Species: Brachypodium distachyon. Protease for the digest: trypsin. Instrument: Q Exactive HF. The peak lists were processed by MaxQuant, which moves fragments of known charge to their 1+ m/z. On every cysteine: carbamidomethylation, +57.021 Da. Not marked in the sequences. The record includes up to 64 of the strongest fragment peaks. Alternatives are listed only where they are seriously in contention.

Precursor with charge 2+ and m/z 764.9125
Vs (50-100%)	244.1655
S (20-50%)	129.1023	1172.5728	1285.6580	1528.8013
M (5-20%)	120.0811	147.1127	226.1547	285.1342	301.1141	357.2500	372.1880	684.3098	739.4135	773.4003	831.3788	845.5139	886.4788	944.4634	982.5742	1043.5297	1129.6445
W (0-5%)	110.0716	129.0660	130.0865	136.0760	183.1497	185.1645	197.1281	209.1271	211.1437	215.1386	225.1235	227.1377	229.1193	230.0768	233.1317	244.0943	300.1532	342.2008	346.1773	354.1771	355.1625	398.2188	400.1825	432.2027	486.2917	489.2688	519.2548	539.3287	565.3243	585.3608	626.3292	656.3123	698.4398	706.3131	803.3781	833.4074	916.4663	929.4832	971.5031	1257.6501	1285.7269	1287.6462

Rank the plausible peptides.
* AGDGVFHFIVEIPK (0.99)

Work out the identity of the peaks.
110.0716  imm H
120.0811  imm F
129.0660  b2+
129.1023  y1-H2O+
130.0865  y1-NH3+
147.1127  y1+
183.1497  internal-IP-CO
211.1437  internal-IP
226.1547  y2-H2O+
227.1377  y2-NH3+
229.1193  internal-VE
230.0768  internal-GDG
244.0943  b3+
244.1655  y2+
285.1342  internal-FH
301.1141  b4+
342.2008  internal-IVE
357.2500  y3+
372.1880  a5+
398.2188  internal-HFI
400.1825  b5+
432.2027  internal-FHF
486.2917  y4+
489.2688  internal-FIVE
565.3243  y9++
585.3608  y5+
656.3123  a7+
684.3098  b7+
698.4398  y6+
803.3781  a8+
831.3788  b8+
845.5139  y7+
916.4663  a9+
944.4634  b9+
982.5742  y8+
1043.5297  b10+
1129.6445  y9+
1172.5728  b11+
1285.6580  b12+
1285.7269  y11+

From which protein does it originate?
inorganic diphosphatase (LOC100829807, I1IET3), residues 89 to 102.